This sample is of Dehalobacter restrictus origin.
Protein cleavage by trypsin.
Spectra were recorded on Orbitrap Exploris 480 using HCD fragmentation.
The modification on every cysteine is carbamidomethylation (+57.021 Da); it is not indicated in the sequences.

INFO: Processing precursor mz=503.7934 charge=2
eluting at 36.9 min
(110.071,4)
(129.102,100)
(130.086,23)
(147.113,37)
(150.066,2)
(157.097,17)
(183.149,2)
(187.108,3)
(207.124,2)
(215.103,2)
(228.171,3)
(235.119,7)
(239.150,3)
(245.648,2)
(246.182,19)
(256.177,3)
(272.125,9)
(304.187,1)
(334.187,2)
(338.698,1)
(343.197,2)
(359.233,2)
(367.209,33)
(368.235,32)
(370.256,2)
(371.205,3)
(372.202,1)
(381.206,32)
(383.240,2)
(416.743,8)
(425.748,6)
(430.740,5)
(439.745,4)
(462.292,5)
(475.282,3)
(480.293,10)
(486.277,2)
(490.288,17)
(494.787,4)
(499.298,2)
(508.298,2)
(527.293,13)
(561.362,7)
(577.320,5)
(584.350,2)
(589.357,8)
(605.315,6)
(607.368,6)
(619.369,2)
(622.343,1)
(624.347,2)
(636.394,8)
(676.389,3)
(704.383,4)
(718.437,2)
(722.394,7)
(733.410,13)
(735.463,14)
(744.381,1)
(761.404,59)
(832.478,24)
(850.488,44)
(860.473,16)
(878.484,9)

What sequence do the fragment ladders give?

With a charge of 2+, the precursor at m/z 503.7934 amounts to 1005.572 Da as a neutral molecule.

We read the y series from the C-terminus, starting from water plus a proton (19.018):
y1 147.113: +128.095 = K
y2 246.182: +99.069 = V
y3 383.240: +137.058 = H
y4 480.293: +97.053 = P
y5 636.394: +156.101 = R
y6 735.463: +99.069 = V
y7 850.488: +115.025 = D
MH+ exceeds the last y ion by 156.09, corresponding to a gap (could be R, or G + V, in either order)

The b series is read from the N-terminus and starts from a proton (1.007):
b ion 157.097: +156.090 = a gap (could be R, or G + V, in either order)
b ion 272.125: +115.028 = D
b ion 527.293: +255.168 = a gap (could be R + V, in either order)
b ion 624.347: +97.054 = P
b ion 761.404: +137.057 = H
b ion 860.473: +99.069 = V
The last b ion falls 128.10 short of MH+ minus water, which corresponds to K

What the steps support is {156.090}DVRPHVK; they leave the rest open.

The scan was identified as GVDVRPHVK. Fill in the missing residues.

156.090 Da is GV, whose residues add up to 156.090.
Its calculated mass is 1005.572 Da, and the precursor gives 1005.572.

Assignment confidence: 0.99
Annotated peaks: a2 at 129.102, b7 at 761.404, y7 at 850.488, y1 at 147.113, b7++ at 381.206, y6++ at 368.235, y7-H2O at 832.478, y1-NH3 at 130.086, y2 at 246.182, internal VRPH at 490.288, b2 at 157.097, b8 at 860.473, y6 at 735.463, a7 at 733.410, b5 at 527.293, y4 at 480.293, b3 at 272.125, y5 at 636.394, y7-H2O++ at 416.743, internal PH at 235.119, y7++ at 425.748, b8++ at 430.740, imm. H at 110.071, precursor-H2O++ at 494.787, y2-H2O at 228.171, y8++ at 475.282, internal DVR at 371.205, internal VD-CO at 187.108, internal VR at 256.177, y6-NH3 at 718.437, y3 at 383.240, y5-NH3 at 619.369, b6 at 624.347, a5 at 499.298, internal PHV at 334.187, internal VD at 215.103, internal PH-CO at 207.124, b7-NH3 at 744.381, b7-H2O++ at 372.202